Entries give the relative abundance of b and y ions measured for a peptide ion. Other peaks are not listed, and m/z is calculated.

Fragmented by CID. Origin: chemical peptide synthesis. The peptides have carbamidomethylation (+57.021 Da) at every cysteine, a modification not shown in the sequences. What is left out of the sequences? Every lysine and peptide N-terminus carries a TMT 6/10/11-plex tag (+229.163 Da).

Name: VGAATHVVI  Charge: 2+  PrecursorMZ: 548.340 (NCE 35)
[
(383.724,50) (b6^2+)
(433.258,100) (b7^2+)
(482.793,94) (b8^2+)
(629.382,4) (b5)
(766.441,5) (b6)
(767.441,2) (y8)
(865.509,2) (b7)
]

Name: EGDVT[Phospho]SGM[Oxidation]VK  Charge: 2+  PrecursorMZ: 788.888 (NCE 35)
[
(359.213,11) (b1)
(376.276,25) (y1)
(416.234,5) (b2)
(474.227,3) (y6^2+)
(475.344,13) (y2)
(531.261,100) (b3)
(609.786,1) (y9^2+)
(622.380,4) (y3)
(630.330,21) (b4)
(679.401,21) (y4)
(766.433,99) (y5)
(811.344,3) (b5)
(898.376,3) (b6)
(947.447,7) (y6)
(955.397,4) (b7)
(1046.516,22) (y7)
(1102.432,12) (b8)
(1161.542,2) (y8)
(1201.501,14) (b9)
(1218.564,6) (y9)
]

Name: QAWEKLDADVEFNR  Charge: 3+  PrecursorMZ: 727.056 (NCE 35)
[
(358.229,10) (b1)
(429.266,6) (b2)
(436.230,16) (y3)
(551.326,10) (b5^2+)
(565.273,3) (y4)
(607.869,8) (b6^2+)
(615.345,4) (b3)
(664.341,57) (y5)
(665.382,100) (b7^2+)
(700.901,6) (b8^2+)
(718.391,6) (y10^2+)
(744.388,9) (b4)
(758.414,68) (b9^2+)
(779.368,3) (y6)
(782.912,5) (y11^2+)
(807.948,14) (b10^2+)
(850.405,44) (y7)
(872.470,25) (b11^2+)
(875.952,11) (y12^2+)
(911.470,21) (y13^2+)
(946.004,4) (b12^2+)
(965.432,7) (y8)
(1003.025,14) (b13^2+)
(1078.516,3) (y9)
]

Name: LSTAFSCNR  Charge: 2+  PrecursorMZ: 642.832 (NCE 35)
[
(289.162,3) (y2)
(342.150,2) (y5^2+)
(343.254,30) (b1)
(430.286,18) (b2)
(449.193,5) (y3)
(531.334,15) (b3)
(536.225,13) (y4)
(602.371,46) (b4)
(683.293,16) (y5)
(749.440,50) (b5)
(754.330,21) (y6)
(836.472,30) (b6)
(855.378,26) (y7)
(942.410,100) (y8)
(996.502,14) (b7)
(1110.545,22) (b8)
]

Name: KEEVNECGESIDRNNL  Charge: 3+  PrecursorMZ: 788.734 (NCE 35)
[
(294.218,1) (b1^2+)
(358.739,15) (b2^2+)
(423.260,40) (b3^2+)
(472.794,12) (b4^2+)
(516.289,51) (y4)
(529.816,32) (b5^2+)
(587.428,3) (b1)
(594.337,56) (b6^2+)
(631.316,15) (y5)
(674.353,44) (b7^2+)
(702.863,21) (b8^2+)
(716.471,4) (b2)
(767.385,72) (b9^2+)
(810.901,19) (b10^2+)
(831.432,37) (y7)
(845.513,9) (b3)
(867.443,12) (b11^2+)
(924.956,100) (b12^2+)
(944.582,10) (b4)
(960.474,7) (y8)
(1003.007,4) (b13^2+)
(1017.496,28) (y9)
(1058.625,9) (b5)
(1060.028,12) (b14^2+)
(1117.050,4) (b15^2+)
(1177.527,26) (y10)
(1187.667,7) (b6)
(1306.569,6) (y11)
(1404.719,1) (b8)
(1420.612,9) (y12)
(1519.681,6) (y13)
(1648.723,3) (y14)
]

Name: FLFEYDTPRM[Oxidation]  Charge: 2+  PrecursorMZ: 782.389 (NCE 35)
[
(377.239,7) (b1)
(490.323,7) (b2)
(520.255,38) (y4)
(637.391,7) (b3)
(699.866,14) (b9^2+)
(766.434,14) (b4)
(798.345,7) (y6)
(929.497,3) (b5)
(1044.524,100) (b6)
(1074.456,7) (y8)
(1145.572,10) (b7)
(1187.540,3) (y9)
]

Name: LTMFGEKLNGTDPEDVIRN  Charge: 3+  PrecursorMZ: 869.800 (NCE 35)
[
(343.254,2) (b1)
(444.302,2) (b2)
(501.314,6) (y4)
(575.342,2) (b3)
(616.341,2) (y5)
(633.370,5) (b7^2+)
(689.912,5) (b8^2+)
(722.411,2) (b4)
(746.934,8) (b9^2+)
(775.444,3) (b10^2+)
(825.968,20) (b11^2+)
(842.437,40) (y7)
(850.462,2) (y13^2+)
(883.482,100) (b12^2+)
(908.475,3) (b6)
(943.495,1) (y15^2+)
(996.529,3) (b14^2+)
(1054.043,19) (b15^2+)
(1082.549,1) (y17^2+)
(1103.577,3) (b16^2+)
(1115.533,2) (y10)
(1133.073,2) (y18^2+)
(1160.119,1) (b17^2+)
(1229.576,1) (y11)
]